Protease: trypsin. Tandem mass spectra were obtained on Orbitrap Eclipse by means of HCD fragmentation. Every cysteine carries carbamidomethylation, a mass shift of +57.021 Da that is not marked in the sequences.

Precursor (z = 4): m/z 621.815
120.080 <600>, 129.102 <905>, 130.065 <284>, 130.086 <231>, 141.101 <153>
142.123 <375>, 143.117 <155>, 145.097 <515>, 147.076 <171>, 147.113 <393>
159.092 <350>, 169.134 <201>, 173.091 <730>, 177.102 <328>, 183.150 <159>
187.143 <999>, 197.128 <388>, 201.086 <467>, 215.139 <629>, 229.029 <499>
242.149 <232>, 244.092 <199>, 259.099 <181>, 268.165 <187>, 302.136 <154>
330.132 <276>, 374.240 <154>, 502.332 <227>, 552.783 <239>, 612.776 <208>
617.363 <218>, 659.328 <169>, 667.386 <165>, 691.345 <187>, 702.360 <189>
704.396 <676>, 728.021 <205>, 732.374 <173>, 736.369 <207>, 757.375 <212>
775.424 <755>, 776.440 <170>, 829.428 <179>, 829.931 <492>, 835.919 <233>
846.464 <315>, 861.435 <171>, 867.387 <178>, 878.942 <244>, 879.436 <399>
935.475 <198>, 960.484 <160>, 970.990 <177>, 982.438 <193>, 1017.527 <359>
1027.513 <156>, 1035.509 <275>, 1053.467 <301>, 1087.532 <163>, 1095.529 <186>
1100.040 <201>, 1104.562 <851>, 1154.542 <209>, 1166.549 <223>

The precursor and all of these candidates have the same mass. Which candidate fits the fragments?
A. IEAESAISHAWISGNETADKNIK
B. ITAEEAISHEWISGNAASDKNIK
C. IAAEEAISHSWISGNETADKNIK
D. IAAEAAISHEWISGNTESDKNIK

B, namely ITAEEAISHEWISGNAASDKNIK. Matched b and y ion counts: 4 for A, 18 for B, 4 for C and 6 for D.

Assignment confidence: very strong, 99%
Fragment matches: 129.102 = y(1)-H2O | 130.086 = y(1)-NH3 | 145.097 = TA-CO internal | 147.113 = y(1) | 159.092 = imm W | 173.091 = TA internal | 187.143 = a(2) | 197.128 = b(2)-H2O | 201.086 = AE internal | 215.139 = b(2) | 268.165 = b(3)-H2O | 302.136 = TAE internal | 330.132 = AEE internal | 374.240 = y(3) | 502.332 = y(4) | 552.783 = y(11)^2 | 617.363 = y(5) | 702.360 = y(13)^2 | 704.396 = y(6) | 757.375 = y(21)^3 | 775.424 = y(7) | 829.428 = y(8)-NH3 | 846.464 = y(8) | 878.942 = y(16)^2 | 879.436 = y(16)^2 13C | 935.475 = y(17)^2 | 970.990 = y(18)^2 | 1017.527 = y(10) | 1035.509 = y(19)^2 | 1087.532 = y(11)-NH3 | 1100.040 = y(20)^2 | 1104.562 = y(11)